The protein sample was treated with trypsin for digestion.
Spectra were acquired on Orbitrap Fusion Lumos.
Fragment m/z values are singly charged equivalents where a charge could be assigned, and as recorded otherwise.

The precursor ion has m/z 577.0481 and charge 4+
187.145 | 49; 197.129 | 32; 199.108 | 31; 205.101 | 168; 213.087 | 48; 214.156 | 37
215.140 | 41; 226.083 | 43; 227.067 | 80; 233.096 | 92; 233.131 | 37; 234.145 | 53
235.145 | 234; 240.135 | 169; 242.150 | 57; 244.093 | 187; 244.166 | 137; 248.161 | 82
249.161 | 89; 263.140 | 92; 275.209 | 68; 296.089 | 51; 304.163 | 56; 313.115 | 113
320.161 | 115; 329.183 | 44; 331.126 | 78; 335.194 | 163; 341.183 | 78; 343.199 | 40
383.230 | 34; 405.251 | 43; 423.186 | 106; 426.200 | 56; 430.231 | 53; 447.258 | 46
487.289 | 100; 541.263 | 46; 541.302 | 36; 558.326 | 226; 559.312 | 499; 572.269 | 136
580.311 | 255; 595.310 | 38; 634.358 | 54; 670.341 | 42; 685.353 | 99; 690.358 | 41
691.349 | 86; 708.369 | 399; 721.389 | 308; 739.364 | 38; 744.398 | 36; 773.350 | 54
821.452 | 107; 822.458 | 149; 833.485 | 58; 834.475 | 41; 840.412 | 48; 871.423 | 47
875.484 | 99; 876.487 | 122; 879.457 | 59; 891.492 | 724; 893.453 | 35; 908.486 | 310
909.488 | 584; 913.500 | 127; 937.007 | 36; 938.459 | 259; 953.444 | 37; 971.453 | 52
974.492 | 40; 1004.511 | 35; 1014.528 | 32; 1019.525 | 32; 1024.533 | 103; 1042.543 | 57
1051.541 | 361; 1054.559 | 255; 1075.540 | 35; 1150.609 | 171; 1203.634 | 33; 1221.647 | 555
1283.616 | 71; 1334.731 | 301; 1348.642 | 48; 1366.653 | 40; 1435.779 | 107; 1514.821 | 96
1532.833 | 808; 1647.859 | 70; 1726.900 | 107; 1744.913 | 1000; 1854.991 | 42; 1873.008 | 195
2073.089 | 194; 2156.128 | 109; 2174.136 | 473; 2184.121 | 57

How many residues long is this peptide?
Its length is 22 residues.

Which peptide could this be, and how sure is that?
MTAEKPDPTLAVIC(+57.02)GAATKAFL (90%)

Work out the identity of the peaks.
205.101: a2; 233.096: b2; 773.350: b7; 937.007: y18^2+; 938.459: y9; 953.444: b9-18; 971.453: b9; 1051.541: y10; 1150.609: y11; 1203.634: y12-18; 1221.647: y12; 1334.731: y13; 1435.779: y14; 1514.821: y15-18; 1532.833: y15; 1647.859: y16; 1726.900: y17-18; 1744.913: y17; 1854.991: y18-18; 1873.008: y18; 2073.089: y20; 2156.128: y21-18; 2174.136: y21

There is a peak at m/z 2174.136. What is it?
Ion y21 is the peak at m/z 2174.136: the last 21 residues (TAEKPDPTLAVICGAATKAFL), charge 1+.